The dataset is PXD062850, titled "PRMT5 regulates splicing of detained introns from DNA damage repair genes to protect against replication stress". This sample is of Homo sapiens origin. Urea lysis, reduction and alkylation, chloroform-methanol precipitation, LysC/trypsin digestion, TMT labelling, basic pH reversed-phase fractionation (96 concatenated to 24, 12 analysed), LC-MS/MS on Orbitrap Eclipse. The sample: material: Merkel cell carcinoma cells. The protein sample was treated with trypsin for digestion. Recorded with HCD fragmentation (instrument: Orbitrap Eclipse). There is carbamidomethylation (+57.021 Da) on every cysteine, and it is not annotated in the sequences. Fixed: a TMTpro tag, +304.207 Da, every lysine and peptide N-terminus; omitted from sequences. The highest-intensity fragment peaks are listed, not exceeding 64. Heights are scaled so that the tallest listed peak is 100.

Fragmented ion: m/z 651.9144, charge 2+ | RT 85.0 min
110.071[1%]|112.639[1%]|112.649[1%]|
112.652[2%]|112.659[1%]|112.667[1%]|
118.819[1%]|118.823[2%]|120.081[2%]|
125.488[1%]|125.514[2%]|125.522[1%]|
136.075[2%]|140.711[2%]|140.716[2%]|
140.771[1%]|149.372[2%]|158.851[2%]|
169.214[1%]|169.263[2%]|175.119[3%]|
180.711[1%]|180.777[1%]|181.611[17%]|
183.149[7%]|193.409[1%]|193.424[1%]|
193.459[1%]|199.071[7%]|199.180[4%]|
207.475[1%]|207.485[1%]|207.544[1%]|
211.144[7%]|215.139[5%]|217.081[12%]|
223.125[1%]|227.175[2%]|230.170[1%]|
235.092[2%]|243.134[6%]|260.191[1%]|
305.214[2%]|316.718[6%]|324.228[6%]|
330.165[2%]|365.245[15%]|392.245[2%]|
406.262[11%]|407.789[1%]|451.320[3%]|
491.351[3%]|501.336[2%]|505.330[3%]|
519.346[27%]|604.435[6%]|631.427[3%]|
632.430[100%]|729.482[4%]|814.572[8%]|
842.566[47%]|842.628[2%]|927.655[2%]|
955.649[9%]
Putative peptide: TLLPLLLES [confident, 99%]
PTMs: only the fixed ones; Elemental formula: C55[13C]7H108N10[15N]2O17; Monoisotopic mass: 1301.8131 Da; Mass error: +0.9 ppm; Share of listed intensity explained: 72%; Source protein: E3 ubiquitin-protein ligase UBR4 (UBR4, Q5T4S7); Species: Homo sapiens; Cleavage: one end was not made by the enzyme
Explained peaks: int(LP-28) at 183.149, int(LL-28) at 199.180, int(LP) at 211.144, int(LE-28) at 215.139, y2-18 at 217.081, int(LL) at 227.175, y2 at 235.092, int(LE) at 243.134, whole tag at 305.214, int(LLP) at 324.228, y3-18 at 330.165, b1 at 406.262, a2 at 491.351, b2-18 at 501.336, b2 at 519.346, a3 at 604.435, b3 at 632.430, b4 at 729.482, a5 at 814.572, b5 at 842.566, a6 at 927.655, b6 at 955.649